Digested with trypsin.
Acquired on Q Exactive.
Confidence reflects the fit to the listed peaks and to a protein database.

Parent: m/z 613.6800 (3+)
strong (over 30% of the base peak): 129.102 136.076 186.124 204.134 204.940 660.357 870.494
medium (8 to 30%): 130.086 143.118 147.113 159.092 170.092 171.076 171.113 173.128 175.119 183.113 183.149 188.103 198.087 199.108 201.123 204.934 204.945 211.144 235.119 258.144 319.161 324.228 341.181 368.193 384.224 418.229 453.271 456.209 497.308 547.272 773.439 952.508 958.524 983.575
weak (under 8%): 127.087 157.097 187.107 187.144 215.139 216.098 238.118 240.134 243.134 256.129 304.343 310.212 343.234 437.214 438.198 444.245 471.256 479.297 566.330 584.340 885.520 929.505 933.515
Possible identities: {"QSGLSPTGKLPLLEVDGK": 0.99}
Modified residues: none | Formula: C81H139N21O27 | Intensity explained: 55% | Observed mass: 1838.018 Da
Fragment matches:
129.10: y1-H2O
130.09: y1-NH3
147.11: y1
186.12: y2-H2O
187.11: y2-NH3
188.10: a2
198.09: b2-H2O
204.13: y2
216.10: b2
238.12: internal PTG-H2O
240.13: internal SGL-H2O
256.13: internal PTG
258.14: internal SGL
319.16: y3
324.23: internal LPL
368.19: b4-H2O
384.22: internal PTGK
418.23: y4
453.27: internal PLLE
456.21: b5-NH3
497.31: internal PTGKL
547.27: y5
660.36: y6
773.44: y7
870.49: y8
952.51: b10-NH3
983.58: y9